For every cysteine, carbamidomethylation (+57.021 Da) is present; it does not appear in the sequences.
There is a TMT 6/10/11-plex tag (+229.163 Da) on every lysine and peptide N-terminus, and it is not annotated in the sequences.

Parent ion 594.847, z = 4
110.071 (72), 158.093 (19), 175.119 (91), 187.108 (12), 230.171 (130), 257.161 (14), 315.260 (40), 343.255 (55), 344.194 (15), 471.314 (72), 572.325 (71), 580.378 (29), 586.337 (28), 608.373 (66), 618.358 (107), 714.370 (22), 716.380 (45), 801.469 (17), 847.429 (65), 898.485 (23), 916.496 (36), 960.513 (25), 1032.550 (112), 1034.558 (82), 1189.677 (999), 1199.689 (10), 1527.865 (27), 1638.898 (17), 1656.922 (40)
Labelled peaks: y1 (175.119) | y6 (714.370) | y8 (1199.689) | y12 (1527.865) | b1 (343.255) | b2 (471.314) | b3 (608.373) | y1-NH3 (158.093) | y13-NH3 (1638.898) | a1 (315.260) | a3 (580.378) | imm(H) (110.071) | tag ion (230.171)
Match: LQHLQGSALQKPFHASR
Chance of being right: 90%
Mods: only the fixed ones | Elemental formula: C101[13C]8H176N30[15N]2O27 | Monoisotopic mass: 2375.3592 Da | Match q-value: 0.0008 | Organism: Homo sapiens

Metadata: Species of origin: Homo sapiens. enzyme=trypsin. Note that the instrument was Q Exactive HF-X. Multiply charged fragments may be listed at their singly charged m/z, since the data were charge-deconvoluted.